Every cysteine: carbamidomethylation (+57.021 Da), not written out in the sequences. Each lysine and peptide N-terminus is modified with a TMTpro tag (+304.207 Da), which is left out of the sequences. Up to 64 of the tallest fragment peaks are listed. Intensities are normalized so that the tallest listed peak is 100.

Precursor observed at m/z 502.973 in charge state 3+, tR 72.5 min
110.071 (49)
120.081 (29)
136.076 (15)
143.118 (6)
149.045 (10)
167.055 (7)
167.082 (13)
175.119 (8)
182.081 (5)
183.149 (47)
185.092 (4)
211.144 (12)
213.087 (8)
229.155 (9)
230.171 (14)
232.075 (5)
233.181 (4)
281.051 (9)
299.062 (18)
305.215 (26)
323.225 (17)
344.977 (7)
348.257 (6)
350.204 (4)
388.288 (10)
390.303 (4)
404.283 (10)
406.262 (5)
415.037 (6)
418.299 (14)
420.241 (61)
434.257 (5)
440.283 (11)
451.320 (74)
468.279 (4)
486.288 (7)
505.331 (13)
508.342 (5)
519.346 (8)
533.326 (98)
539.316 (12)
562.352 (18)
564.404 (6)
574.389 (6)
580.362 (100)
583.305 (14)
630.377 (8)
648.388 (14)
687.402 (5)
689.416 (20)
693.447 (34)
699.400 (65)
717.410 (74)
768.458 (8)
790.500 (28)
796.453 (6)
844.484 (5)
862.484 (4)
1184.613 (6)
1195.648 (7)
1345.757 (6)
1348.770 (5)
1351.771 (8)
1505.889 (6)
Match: DLPSPIEK
Confidence in the match: confident, 99%
Alternative assignments: none found
Formula: C56[13C]14H117N11[15N]4O20; Monoisotopic mass: 1505.8950 Da; Cleavages seen: 7 of 7; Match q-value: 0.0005; Order taken from the database: none
Explained peaks: 580.362: y(2), 533.326: b(2), 451.320: y(1), 717.410: b(4), 699.400: b(4)-18, 420.241: b(1), 183.149: int. LP-28, 693.447: y(3), 790.500: y(4), 305.215: cleaved tag, 689.416: a(4), 562.352: y(2)-18, 505.331: a(2), 167.082: int. PS-18, 211.144: int. LP, 630.377: b(3), 796.453: b(5)-18, 185.092: int. PS

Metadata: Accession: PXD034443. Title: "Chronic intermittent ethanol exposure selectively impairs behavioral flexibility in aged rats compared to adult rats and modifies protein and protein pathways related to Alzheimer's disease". Organism of origin: Rattus norvegicus. Sample details: material: hippocampus; time: young adult (8 weeks old at start); tmt mix: ethanol gavage and water gavage rats; fraction: 1. The protease here was trypsin. The experiment used Q Exactive HF as its mass spectrometer.